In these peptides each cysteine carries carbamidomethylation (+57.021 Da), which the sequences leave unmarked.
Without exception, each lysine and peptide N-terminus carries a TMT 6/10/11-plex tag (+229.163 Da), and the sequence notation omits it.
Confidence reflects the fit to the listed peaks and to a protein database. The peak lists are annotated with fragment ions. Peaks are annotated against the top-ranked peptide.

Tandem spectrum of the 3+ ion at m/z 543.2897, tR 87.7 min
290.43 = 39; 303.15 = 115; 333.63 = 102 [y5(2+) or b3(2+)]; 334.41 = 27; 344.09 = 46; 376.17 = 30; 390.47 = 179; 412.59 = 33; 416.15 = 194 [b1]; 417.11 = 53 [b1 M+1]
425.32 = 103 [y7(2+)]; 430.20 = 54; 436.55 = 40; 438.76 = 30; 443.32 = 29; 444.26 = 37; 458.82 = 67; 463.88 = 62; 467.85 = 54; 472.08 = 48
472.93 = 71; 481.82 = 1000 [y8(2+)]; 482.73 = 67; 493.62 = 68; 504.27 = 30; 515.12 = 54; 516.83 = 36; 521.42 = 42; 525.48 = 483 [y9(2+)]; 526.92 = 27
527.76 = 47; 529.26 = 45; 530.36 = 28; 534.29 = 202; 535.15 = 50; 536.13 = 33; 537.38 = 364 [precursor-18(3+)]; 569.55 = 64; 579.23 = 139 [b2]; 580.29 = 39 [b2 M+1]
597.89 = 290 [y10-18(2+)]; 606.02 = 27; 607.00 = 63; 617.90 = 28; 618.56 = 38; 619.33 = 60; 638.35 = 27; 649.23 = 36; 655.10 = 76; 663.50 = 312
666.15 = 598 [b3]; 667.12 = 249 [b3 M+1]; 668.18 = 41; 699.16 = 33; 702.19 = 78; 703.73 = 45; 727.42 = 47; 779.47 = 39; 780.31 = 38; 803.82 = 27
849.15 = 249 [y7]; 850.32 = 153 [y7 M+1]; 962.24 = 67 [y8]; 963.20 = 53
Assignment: WYSIIAIMMDR 90%
Precursor mass error: +0.5 ppm
Explained intensity: 59%
Bond coverage: 4 of 10
Protein match: Folliculin (Flcn, Q8QZS3)
Residues: 169-179
Organism: Mus musculus
Neutral mass: 1626.847 Da

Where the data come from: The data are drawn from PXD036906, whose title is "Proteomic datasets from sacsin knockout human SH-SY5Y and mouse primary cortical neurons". The sample is from Mus musculus. Protein digestion was performed with trypsin. Fragmentation technique: CID. The fragment scans are low resolution (about ±0.5 m/z).